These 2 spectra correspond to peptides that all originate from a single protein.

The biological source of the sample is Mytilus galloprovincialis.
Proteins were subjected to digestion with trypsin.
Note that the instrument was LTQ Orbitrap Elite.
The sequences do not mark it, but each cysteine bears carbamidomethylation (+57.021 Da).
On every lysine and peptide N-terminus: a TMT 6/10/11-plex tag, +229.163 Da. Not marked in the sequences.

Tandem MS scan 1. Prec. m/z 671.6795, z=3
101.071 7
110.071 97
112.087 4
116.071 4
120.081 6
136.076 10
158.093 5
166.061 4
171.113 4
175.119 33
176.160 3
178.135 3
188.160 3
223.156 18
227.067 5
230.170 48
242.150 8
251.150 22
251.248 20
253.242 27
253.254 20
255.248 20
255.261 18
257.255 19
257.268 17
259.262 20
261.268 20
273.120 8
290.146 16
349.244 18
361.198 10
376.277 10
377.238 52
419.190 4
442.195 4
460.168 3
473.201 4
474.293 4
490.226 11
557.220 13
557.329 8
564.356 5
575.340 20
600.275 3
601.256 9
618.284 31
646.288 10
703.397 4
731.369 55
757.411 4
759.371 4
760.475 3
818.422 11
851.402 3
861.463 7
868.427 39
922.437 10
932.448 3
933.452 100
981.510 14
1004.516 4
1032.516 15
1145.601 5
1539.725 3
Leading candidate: FPTQDDVIHLQAEDR 99%
Marked peaks:
y_1 175.119
y_2 290.146
y_3 419.190
y_4 490.226
y_5 618.284
y_6 731.369
y_7 868.427
y_8 981.510
b_1 377.238
b_2 474.293
b_3 575.340
b_4 703.397
b_5 818.422
b_6 933.452
b_7 1032.516
b_8 1145.601
y_1-17 158.093
y_2-17 273.120
y_4-17 473.201
y_5-18 600.275
y_5-17 601.256
y_7-17 851.402
b_3-18 557.329
a_1 349.244
internal-IH-28 223.156
internal-LQ 242.150
internal-IH 251.150
internal-PTQD 442.195
internal-TQDD 460.168
internal-PTQDD 557.220
imm(Q) 101.071
imm(H) 110.071
imm(R-17) 112.087
imm(F) 120.081
intact tag 230.170

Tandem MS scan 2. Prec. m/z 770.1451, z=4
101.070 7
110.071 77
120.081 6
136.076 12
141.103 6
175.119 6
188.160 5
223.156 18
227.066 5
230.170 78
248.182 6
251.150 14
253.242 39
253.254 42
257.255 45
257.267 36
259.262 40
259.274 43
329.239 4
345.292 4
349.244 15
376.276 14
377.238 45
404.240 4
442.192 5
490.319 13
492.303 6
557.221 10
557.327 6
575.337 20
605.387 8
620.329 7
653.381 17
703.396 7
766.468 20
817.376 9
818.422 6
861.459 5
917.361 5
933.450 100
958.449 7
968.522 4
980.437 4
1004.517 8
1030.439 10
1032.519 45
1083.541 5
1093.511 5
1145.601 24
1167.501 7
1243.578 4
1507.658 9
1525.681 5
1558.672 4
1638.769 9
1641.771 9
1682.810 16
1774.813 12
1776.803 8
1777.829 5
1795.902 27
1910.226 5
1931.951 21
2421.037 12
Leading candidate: FPTQDDVIHLQAEDRDSDLYNK 99%
Marked peaks:
y_1 376.276
y_2 490.319
y_3 653.381
y_4 766.468
y_6 968.522
y_7 1083.541
y_8(2+) 620.329
y_12 1682.810
y_13 1795.902
b_1 377.238
b_3 575.337
b_4 703.396
b_5 818.422
b_6 933.450
b_7 1032.519
b_8 1145.601
b_3-18 557.327
a_1 349.244
a_7 1004.517
internal-IH-28 223.156
internal-IH 251.150
internal-PTQD 442.192
internal-PTQDD 557.221
imm(Q) 101.070
imm(H) 110.071
imm(F) 120.081
imm(Y) 136.076
intact tag 230.170

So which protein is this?
Cadherin domain-containing protein (MGAL_10B071601, A0A8B6GW69).